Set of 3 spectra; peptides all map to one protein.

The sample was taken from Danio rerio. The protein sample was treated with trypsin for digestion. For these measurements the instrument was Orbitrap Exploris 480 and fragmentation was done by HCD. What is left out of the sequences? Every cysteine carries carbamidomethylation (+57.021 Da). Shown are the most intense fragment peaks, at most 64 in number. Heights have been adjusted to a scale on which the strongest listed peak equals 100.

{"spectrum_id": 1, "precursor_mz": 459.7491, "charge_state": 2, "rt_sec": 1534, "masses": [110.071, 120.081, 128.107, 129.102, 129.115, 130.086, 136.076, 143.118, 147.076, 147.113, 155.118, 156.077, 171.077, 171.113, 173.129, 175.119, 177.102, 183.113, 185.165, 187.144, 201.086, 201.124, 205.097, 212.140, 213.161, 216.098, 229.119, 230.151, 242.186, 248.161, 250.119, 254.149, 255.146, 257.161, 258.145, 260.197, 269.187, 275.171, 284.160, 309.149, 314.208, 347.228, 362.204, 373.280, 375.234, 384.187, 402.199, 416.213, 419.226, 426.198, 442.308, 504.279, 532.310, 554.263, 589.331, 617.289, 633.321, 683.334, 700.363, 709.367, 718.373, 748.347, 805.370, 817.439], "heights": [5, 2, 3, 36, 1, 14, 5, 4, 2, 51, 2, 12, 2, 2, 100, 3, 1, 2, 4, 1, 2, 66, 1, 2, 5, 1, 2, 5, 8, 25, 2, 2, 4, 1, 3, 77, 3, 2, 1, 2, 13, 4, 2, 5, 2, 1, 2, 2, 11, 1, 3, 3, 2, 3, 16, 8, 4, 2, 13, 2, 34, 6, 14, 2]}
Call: TVEGIGNTK (prob. 0.99)
Annotation: [(129.102, "y1-H2O"), (130.086, "y1-NH3"), (143.118, "int(GI-CO)"), (147.113, "y1"), (171.113, "int(GI)"), (173.129, "a2"), (183.113, "b2-H2O"), (201.124, "b2"), (216.098, "int(NT)"), (229.119, "int(VE)"), (230.151, "y2-H2O"), (248.161, "y2"), (258.145, "y5-NH3^2"), (362.204, "y3"), (402.199, "y4-NH3"), (419.226, "y4"), (532.310, "y5"), (589.331, "y6"), (700.363, "y7-H2O"), (718.373, "y7"), (817.439, "y8")]

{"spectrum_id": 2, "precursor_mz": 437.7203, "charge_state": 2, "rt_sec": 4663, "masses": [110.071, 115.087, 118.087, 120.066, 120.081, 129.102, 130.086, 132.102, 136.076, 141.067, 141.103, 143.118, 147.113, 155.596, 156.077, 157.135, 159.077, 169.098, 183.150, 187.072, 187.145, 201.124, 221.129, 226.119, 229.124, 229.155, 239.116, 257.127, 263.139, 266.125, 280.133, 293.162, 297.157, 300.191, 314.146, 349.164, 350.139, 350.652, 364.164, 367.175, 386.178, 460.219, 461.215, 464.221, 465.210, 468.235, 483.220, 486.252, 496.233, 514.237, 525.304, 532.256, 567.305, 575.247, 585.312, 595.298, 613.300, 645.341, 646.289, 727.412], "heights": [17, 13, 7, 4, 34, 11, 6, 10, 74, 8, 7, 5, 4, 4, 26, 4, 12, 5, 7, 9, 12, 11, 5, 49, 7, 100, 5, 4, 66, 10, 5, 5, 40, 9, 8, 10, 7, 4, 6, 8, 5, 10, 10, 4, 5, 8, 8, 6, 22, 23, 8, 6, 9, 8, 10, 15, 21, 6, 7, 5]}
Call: ADYPQAPL (prob. 0.95)
Annotation: [(132.102, "y1"), (136.076, "imm. Y"), (159.077, "a2"), (187.072, "b2"), (229.155, "y2"), (297.157, "int(PQA)"), (300.191, "y3"), (350.139, "b3"), (460.219, "int(YPQA)"), (525.304, "y5"), (575.247, "b5"), (646.289, "b6")]

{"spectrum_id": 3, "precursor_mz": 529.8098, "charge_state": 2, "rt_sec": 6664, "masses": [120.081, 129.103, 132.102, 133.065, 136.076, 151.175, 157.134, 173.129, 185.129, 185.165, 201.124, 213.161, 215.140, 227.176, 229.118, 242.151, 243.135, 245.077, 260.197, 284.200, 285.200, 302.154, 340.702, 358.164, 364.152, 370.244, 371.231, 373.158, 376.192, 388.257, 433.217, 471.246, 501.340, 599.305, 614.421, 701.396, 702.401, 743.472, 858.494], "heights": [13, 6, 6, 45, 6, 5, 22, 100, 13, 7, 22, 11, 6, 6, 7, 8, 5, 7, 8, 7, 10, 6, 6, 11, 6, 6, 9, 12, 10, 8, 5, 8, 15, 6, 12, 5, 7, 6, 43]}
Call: SLDELLQLK (prob. 0.99)
Annotation: [(129.103, "y1-H2O"), (173.129, "a2"), (201.124, "b2"), (215.140, "int(EL-CO)"), (227.176, "int(LL)"), (229.118, "int(LD)"), (242.151, "int(LQ)"), (243.135, "int(EL)"), (245.077, "int(DE)"), (260.197, "y2"), (358.164, "int(LDE)"), (370.244, "y3-H2O"), (371.231, "y3-NH3"), (388.257, "y3"), (471.246, "int(LDEL)"), (501.340, "y4"), (614.421, "y5"), (743.472, "y6"), (858.494, "y7")]

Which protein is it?
Aldehyde oxidase 6 (aox6, F1Q5R8).

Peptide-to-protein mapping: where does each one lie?
TVEGIGNTK (91-99), SLDELLQLK (244-252), ADYPQAPL (253-260).

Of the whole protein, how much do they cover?
26 of 1338 residues (2%).